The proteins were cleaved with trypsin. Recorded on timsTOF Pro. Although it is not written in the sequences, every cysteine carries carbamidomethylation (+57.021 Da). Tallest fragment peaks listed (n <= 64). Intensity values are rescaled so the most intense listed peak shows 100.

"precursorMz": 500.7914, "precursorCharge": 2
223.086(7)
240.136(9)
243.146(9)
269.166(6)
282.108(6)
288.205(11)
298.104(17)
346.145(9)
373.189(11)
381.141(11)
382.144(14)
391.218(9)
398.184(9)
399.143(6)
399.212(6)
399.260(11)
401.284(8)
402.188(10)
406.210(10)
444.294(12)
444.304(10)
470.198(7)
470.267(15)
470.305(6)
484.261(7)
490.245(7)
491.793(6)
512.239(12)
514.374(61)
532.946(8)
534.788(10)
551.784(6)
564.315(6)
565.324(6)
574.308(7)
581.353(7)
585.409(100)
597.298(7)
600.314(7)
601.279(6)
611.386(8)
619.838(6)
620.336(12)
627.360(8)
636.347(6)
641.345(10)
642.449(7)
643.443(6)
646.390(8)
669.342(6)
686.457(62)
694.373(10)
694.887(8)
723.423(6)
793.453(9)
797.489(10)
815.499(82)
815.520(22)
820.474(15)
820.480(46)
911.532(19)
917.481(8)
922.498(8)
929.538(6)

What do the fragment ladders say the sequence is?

Precursor record: m/z 500.7914 | charge 2+ | neutral mass 999.568 Da.

y ladder as read from the C-terminus, with water plus a proton (19.018) as the base:
y2 288.205: +269.187 = a gap that fits L/I + R (order open)
y3 401.284: +113.079 = L/I
y4 514.374: +113.090 = L/I
y5 585.409: +71.035 = A
y6 686.457: +101.048 = T
y7 815.499: +129.042 = E
y8 929.538: +114.039 = N
Taking the last y ion from MH+ leaves 71.04 = A

Together the steps give ANETALL[gap 269.187], with each open stretch written as its mass. Each L may be isoleucine.

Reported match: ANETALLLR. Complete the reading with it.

269.187 Da is LR, whose residues add up to 269.185.
The peptide's calculated mass is 999.571 Da.

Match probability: 99%
Explained peaks:
585.409	y5
815.499	y7
686.457	y6
514.374	y4
911.532	y8-H2O
298.104	b3-NH3
288.205	y2
399.260	TALL internal
797.489	y7-H2O
401.284	y3
470.198	b5-NH3
929.538	y8
491.793	prec-H2O²⁺
Probably mixed in: KFNINFGPQHPAAHGVLR (4+), giving y4 444.294, y5 581.353, y7 723.423, y8 820.480